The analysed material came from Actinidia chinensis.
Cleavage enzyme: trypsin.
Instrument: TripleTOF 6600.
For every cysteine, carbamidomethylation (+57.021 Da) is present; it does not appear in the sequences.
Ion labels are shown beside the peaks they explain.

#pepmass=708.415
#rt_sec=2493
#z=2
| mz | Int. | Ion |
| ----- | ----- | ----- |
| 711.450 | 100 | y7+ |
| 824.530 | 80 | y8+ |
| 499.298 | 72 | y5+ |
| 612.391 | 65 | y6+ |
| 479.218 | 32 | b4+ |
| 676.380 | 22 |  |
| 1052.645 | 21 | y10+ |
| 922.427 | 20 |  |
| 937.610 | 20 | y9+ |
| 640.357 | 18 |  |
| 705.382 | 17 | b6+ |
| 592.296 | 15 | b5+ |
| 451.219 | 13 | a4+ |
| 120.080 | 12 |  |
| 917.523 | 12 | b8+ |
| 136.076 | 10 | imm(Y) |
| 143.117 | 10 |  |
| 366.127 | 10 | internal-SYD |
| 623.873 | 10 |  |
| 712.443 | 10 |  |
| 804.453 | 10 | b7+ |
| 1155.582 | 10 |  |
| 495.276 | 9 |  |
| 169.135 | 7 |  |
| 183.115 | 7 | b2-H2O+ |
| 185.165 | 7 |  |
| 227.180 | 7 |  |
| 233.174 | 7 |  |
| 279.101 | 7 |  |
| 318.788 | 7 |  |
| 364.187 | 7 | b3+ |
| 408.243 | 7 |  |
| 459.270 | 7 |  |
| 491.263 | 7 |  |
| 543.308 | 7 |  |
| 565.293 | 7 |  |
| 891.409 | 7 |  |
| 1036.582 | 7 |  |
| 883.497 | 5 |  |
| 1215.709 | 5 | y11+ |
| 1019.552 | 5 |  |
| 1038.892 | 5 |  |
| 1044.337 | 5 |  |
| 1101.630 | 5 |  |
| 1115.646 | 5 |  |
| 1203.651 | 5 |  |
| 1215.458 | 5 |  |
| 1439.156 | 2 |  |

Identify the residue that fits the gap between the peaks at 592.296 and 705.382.
The spacing comes out at 113.086. That corresponds to leucine or isoleucine (L/I), residue mass 113.084.

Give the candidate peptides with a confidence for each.
LSYDLIVLPGGLR
P(correct): 99%

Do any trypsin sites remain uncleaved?
None present.

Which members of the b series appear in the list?
b3, b4, b5, b6, b7 and b8.

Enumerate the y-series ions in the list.
y5, y6, y7, y8, y9, y10 and y11.

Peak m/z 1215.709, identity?
The annotation at m/z 1215.709 is y11+, which stands for the last 11 residues (YDLIVLPGGLR), charge 1+.